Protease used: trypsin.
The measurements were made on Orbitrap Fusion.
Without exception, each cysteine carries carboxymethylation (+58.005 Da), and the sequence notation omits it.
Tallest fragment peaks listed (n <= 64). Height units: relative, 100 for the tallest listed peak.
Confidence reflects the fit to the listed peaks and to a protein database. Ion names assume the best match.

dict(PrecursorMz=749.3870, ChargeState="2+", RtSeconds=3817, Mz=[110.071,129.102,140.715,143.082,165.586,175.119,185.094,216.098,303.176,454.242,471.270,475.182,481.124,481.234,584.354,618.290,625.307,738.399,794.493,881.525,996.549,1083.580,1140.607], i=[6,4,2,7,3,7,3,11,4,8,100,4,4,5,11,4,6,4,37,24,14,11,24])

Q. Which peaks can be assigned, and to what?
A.
y1 +R: 175.119
y2 +Q: 303.176
y4 +PA: 471.270
y5 +L: 584.354
y7 +PL: 794.493
y8 +S: 881.525
y9 +D: 996.549
y10 +S: 1083.580
y11 +G: 1140.607
b2 +AA: 143.082
y4-17: 454.242
internal SP: 185.094
internal SQ: 216.098

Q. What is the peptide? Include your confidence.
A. AASQGSDSPLLPAQR
Reliability: high, 99%

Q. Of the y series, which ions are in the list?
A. y1, y2, y4, y5, y7, y8, y9, y10 and y11.

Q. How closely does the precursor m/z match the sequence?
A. +0.8 ppm, based on a calculated m/z of 749.3864.